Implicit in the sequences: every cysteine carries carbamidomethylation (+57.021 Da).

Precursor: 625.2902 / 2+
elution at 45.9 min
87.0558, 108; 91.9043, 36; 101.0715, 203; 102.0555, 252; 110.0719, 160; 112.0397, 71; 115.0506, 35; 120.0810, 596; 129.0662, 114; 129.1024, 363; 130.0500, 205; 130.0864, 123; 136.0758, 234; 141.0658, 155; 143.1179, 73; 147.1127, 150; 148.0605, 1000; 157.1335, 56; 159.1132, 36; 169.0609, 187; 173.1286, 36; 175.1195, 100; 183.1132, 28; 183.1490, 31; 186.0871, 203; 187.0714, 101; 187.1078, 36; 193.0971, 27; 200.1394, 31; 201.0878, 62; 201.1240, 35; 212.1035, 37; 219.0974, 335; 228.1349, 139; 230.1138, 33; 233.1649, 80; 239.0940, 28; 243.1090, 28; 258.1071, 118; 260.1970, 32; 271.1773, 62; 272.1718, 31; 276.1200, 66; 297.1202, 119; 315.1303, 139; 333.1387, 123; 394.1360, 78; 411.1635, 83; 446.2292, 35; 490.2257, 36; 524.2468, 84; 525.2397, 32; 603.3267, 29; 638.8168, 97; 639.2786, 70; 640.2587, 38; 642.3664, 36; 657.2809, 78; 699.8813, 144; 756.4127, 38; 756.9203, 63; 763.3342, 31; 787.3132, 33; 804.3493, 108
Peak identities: 87.0558 is immonium N, 101.0715 is immonium Q, 102.0555 is a(1)+, 115.0506 is internal GG, 120.0810 is immonium F, 129.0662 is internal GA, 130.0500 is y(1)-H2O+, 148.0605 is y(1)+, 169.0609 is b(2)-H2O+, 186.0871 is internal GQ, 187.0714 is b(2)+, 200.1394 is internal NL-CO, 201.0878 is y(2)-H2O+, 219.0974 is y(2)+, 228.1349 is internal NL, 243.1090 is internal QN, 258.1071 is y(3)-H2O+, 276.1200 is y(3)+, 297.1202 is b(3)-H2O+, 315.1303 is b(3)+, 333.1387 is y(4)+, 411.1635 is b(4)-H2O+, 446.2292 is y(5)+, 524.2468 is b(5)-H2O+, 525.2397 is b(5)-NH3+, 639.2786 is b(6)-H2O+, 640.2587 is b(6)-NH3+, 657.2809 is b(6)+, 787.3132 is b(7)-NH3+, 804.3493 is b(7)+
Proposed peptides:
1. EGQNLDFIGGAE, probability 99%
PTMs: none
Elemental formula: C53H80N14O21
Calculated monoisotopic mass: 1248.5622 Da
Mass error: +2.9 ppm
Intensity explained: 64%
Cleavages seen: 8 of 11
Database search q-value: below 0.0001
Neutral mass: 1248.566 Da

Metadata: Digestion enzyme: trypsin. The mass spectrometer used was Q Exactive HF, with HCD as the fragmentation method.